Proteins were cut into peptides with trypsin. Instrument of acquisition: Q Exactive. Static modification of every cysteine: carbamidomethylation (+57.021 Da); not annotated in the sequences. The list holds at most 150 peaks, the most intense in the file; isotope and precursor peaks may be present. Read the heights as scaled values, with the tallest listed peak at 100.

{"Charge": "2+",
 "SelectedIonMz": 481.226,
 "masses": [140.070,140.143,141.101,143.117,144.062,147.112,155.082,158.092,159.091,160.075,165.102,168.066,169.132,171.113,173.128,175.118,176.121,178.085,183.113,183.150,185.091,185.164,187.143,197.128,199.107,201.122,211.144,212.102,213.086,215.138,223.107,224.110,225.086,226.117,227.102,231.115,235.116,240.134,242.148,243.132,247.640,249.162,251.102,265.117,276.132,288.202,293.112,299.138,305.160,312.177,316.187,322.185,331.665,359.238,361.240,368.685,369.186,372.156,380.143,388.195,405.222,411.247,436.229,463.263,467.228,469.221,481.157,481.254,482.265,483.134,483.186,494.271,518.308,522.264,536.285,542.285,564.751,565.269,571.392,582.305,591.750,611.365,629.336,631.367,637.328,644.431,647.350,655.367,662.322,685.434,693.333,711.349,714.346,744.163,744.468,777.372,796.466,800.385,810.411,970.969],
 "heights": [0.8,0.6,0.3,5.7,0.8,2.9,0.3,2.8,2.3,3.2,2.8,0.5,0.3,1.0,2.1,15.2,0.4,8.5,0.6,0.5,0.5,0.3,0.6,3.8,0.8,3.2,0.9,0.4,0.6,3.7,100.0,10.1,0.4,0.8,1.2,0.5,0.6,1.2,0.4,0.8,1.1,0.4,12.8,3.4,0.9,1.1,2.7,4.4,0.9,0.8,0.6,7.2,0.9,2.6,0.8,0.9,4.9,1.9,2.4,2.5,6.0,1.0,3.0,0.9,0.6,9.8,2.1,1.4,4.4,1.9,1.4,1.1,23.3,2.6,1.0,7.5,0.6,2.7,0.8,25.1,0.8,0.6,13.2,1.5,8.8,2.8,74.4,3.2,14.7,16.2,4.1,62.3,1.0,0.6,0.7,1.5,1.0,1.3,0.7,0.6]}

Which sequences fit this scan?
SYEIM(ox)FR [0.99]

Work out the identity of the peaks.
y(1) = 175.12, y(2) = 322.19, y(3) = 469.22, y(4) = 582.31, y(5) = 711.35, b(2) = 251.10, b(3) = 380.14, y(1)-NH3 = 158.09, y(2)-NH3 = 305.16, y(3)-CH4SO = 405.22, y(4)-CH4SO = 518.31, y(5)-CH4SO = 647.35, y(5)-H2O = 693.33, y(6)-CH4SO = 810.41, a(2) = 223.11, EI-CO internal = 215.14, EI internal = 243.13, YE-CO internal = 265.12, YE internal = 293.11, y(1) M+1 = 176.12, a(2) M+1 = 224.11

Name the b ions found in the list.
b2 and b3.

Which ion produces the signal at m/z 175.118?
The m/z 175.118 peak is y(1), meaning the last residue (R), charge 1+.

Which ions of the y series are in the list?
y1, y2, y3, y4 and y5.

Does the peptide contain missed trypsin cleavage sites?
No, none.